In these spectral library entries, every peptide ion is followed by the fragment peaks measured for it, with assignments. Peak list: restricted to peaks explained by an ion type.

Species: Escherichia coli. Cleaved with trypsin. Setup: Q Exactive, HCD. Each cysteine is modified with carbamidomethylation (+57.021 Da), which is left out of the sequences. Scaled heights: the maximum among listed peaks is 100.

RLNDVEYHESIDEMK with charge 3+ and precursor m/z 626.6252
129.10: 47 <y_1-18>
130.09: 49 <y_1-17>
136.08: 66 <Y immonium>
147.11: 52 <y_1>
201.12: 6 <internal-SI>
217.08: 7 <internal-ES>
229.12: 6 <internal-VE>
245.08: 15 <internal-DE>
267.11: 13 <internal-HE>
273.13: 7 <internal-YH-28>
278.15: 47 <y_2>
301.13: 15 <internal-YH>
316.15: 7 <internal-SID>
389.18: 21 <y_3-18>
407.20: 10 <y_3>
430.17: 8 <internal-EYH>
445.19: 9 <internal-ESID>
482.23: 12 <b_4-17>
494.72: 18 <y_8(2+)>
499.26: 75 <b_4>
514.25: 41 <b_8(2+)>
522.22: 10 <y_4>
570.26: 6 <b_9-17(2+)>
576.25: 7 <y_9(2+)>
578.77: 53 <b_9(2+)>
598.33: 23 <b_5>
613.28: 36 <b_10-18(2+)>
622.29: 46 <b_10(2+)>
669.82: 8 <b_11-18(2+)>
699.38: 21 <a_6>
710.35: 10 <b_6-17>
722.34: 26 <y_6>
727.37: 100 <b_6>
727.83: 12 <b_12-17(2+)>
736.34: 60 <b_12(2+)>
800.86: 17 <b_13(2+)>
833.38: 14 <y_7-18>
851.38: 28 <y_7>
862.44: 35 <a_7>
873.41: 6 <b_7-17>
890.43: 87 <b_7>
988.44: 12 <y_8>
1027.49: 10 <b_8>
P(correct): 90%

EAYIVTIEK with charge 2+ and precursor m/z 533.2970
74.06: 5 <T immonium>
84.04: 14 <E-18 immonium>
84.08: 17 <K-17 immonium>
86.10: 88 <L/I immonium>
102.05: 14 <a_1>
129.10: 23 <y_1-18>
130.09: 11 <y_1-17>
136.08: 100 <Y immonium>
147.11: 18 <y_1>
173.09: 18 <a_2>
173.13: 3 <internal-VT-28>
183.08: 9 <b_2-18>
183.11: 3 <internal-VT-18>
185.16: 5 <internal-IV-28>
187.14: 7 <internal-TI-28>
197.13: 3 <internal-TI-18>
201.09: 10 <b_2>
201.12: 6 <internal-VT>
213.16: 4 <internal-IV>
215.14: 8 <internal-TI>
243.13: 4 <internal-IE>
258.14: 16 <y_2-18>
276.15: 16 <y_2>
296.20: 10 <internal-IVT-18>
314.21: 5 <internal-IVT>
344.18: 5 <internal-TIE>
346.14: 4 <b_3-18>
389.24: 9 <y_3>
443.25: 2 <internal-VTIE>
490.29: 16 <y_4>
571.34: 2 <y_5-18>
589.36: 22 <y_5>
702.44: 8 <y_6>
865.50: 3 <y_7>
P(correct): 99%

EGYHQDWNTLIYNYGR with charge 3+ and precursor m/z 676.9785
158.09: 10 <y_1-17>
159.09: 25 <W immonium>
175.12: 21 <y_1>
187.14: 6 <internal-TL-28>
198.09: 8 <internal-NT-18>
215.11: 6 <y_2-17>
215.14: 5 <internal-TL>
216.10: 7 <internal-NT>
232.14: 6 <y_2>
250.12: 11 <internal-YN-28>
266.12: 5 <internal-HQ>
278.11: 17 <internal-YN>
301.13: 5 <internal-YH>
378.18: 11 <y_3-17>
381.15: 5 <internal-HQD>
391.20: 7 <internal-IYN>
395.20: 12 <y_3>
459.20: 5 <a_4>
469.18: 10 <b_4-18>
486.21: 5 <internal-GYHQ>
487.19: 8 <b_4>
492.22: 11 <y_4-17>
509.25: 29 <y_4>
557.22: 13 <b_9-18(2+)>
566.23: 5 <b_9(2+)>
597.24: 8 <b_5-18>
615.25: 7 <b_5>
655.28: 6 <y_5-17>
672.31: 100 <y_5>
712.27: 24 <b_6-18>
730.28: 13 <b_6>
785.39: 83 <y_6>
916.36: 10 <b_7>
999.53: 7 <y_8>
1012.39: 6 <b_8-18>
1030.40: 8 <b_8>
1113.43: 10 <b_9-18>
1131.45: 6 <b_9>
P(correct): 99%

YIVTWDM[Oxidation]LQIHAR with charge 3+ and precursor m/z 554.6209
136.08: 100 <Y immonium>
159.09: 28 <W immonium>
175.12: 30 <y_1>
246.16: 13 <y_2>
249.16: 68 <a_2>
277.15: 19 <b_2>
304.17: 10 <y_5-17(2+)>
383.21: 19 <y_3>
403.16: 6 <internal-TWD>
496.30: 14 <y_4>
624.36: 17 <y_5>
737.44: 12 <y_6>
820.48: 11 <y_7-64>
935.51: 21 <y_8-64>
999.50: 9 <y_8>
P(correct): 99%

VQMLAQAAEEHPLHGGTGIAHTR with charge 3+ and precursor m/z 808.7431
175.12: 11 <y_1>
200.10: 7 <internal-AQ>
200.14: 6 <a_2>
211.11: 23 <b_2-17>
216.10: 9 <internal-GGT>
217.14: 12 <internal-ML-28>
228.13: 100 <b_2>
235.12: 5 <internal-HP>
245.13: 9 <internal-ML>
260.11: 5 <internal-QM>
271.14: 6 <internal-AQA>
276.17: 10 <y_2>
316.17: 6 <internal-MLA>
359.17: 31 <b_3>
373.19: 7 <internal-QML>
413.23: 5 <y_3>
484.26: 6 <y_4>
503.76: 10 <y_10(2+)>
608.83: 13 <y_12(2+)>
654.37: 7 <y_6>
668.35: 10 <y_13-18(2+)>
677.36: 13 <y_13(2+)>
741.88: 6 <y_14(2+)>
806.40: 6 <y_15(2+)>
812.43: 8 <y_8>
835.41: 5 <b_16(2+)>
841.92: 19 <y_16(2+)>
869.46: 37 <y_9>
877.44: 26 <y_17(2+)>
924.45: 5 <b_9-18>
932.45: 6 <y_18-18(2+)>
932.96: 22 <y_18-17(2+)>
941.46: 11 <y_18(2+)>
962.47: 8 <b_19-17(2+)>
968.48: 5 <y_19-17(2+)>
976.98: 42 <y_19(2+)>
1006.51: 23 <y_10>
1033.53: 22 <y_20(2+)>
1090.54: 6 <y_21-17(2+)>
1099.05: 35 <y_21(2+)>
1119.60: 8 <y_11>
1199.63: 5 <y_12-17>
1216.65: 81 <y_12>
1353.71: 9 <y_13>
P(correct): 99%

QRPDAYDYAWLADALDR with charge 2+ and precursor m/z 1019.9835
158.09: 6 <y_1-17>
159.09: 16 <W immonium>
175.12: 64 <y_1>
185.09: 5 <internal-PD-28>
185.13: 5 <internal-LA>
201.12: 8 <internal-LD-28>
213.09: 10 <internal-PD>
229.12: 5 <internal-LD>
258.11: 7 <internal-ADA>
267.16: 6 <b_2-18>
268.14: 32 <b_2-17>
273.12: 8 <y_2-17>
284.12: 5 <internal-PDA>
285.17: 21 <b_2>
474.27: 62 <y_4>
497.25: 40 <b_4>
562.21: 6 <internal-PDAYD>
589.28: 6 <y_5>
828.36: 7 <b_7-18>
829.35: 5 <b_7-17>
846.37: 33 <b_7>
959.50: 11 <y_8>
1010.98: 42 <p-18(2+)>
1011.47: 100 <p-17(2+)>
1030.53: 12 <y_9>
1080.48: 8 <b_9>
1193.59: 32 <y_10>
1308.62: 7 <y_11>
1542.73: 23 <y_13>
1565.70: 30 <b_13>
1754.80: 27 <y_15>
1864.85: 9 <b_16>
P(correct): 99%